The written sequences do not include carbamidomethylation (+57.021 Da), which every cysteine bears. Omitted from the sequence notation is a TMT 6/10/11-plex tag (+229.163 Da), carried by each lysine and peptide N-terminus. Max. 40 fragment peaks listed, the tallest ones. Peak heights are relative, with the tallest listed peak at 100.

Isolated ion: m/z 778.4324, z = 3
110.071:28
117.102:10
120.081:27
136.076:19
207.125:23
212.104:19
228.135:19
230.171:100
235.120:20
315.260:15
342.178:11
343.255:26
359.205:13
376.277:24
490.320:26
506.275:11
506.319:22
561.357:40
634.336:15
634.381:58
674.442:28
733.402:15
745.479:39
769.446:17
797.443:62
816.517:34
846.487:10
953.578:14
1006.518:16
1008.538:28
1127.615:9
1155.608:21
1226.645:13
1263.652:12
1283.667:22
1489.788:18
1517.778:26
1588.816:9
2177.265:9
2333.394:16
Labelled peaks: 230.171: tag ion; 797.443: b4; 634.381: b3; 561.357: y3; 745.479: y5; 816.517: y6; 674.442: y4; 1008.538: b6; 110.071: imm. H; 120.081: imm. F; 490.320: y2; 343.255: b1; 1517.778: b11; 376.277: y1; 207.125: internal PH-CO; 1283.667: b9; 506.319: b2; 1155.608: b7; 235.120: internal PH; 212.104: internal PN; 136.076: imm. Y; 1489.788: a11; 769.446: a4; 315.260: a1; 953.578: y7; 1226.645: b8; 1127.615: a7; 1588.816: b12
Match: LYQYPNFAGPHAALANK (confidence 0.99)
Modified residues: only the fixed ones | Molecular formula: C104[13C]8H167N25[15N]2O27 | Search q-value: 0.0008 | From protein: Eukaryotic translation initiation factor 2A (EIF2A, Q9BY44) | Location: 200-216 | Precursor neutral mass: 2332.275 Da | Order not shown by the fragments: P5-N6

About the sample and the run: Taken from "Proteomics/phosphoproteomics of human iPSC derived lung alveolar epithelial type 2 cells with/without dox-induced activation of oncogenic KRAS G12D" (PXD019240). Sample from Homo sapiens. Sample details: strain: iPSC line with NKX2-1 GFP and SFTPC tdTomato reporters; material: iPSC-derived alveolar epithelial type 2 cells; genotype: doxycycline-inducible KRAS G12D in AAVS1; extract: whole proteome; tmt mix: doxycycline vs vehicle. The proteins underwent trypsin digestion. MS used: Q Exactive HF-X. Fragments with a clear isotope pattern were recalculated as singly charged ions.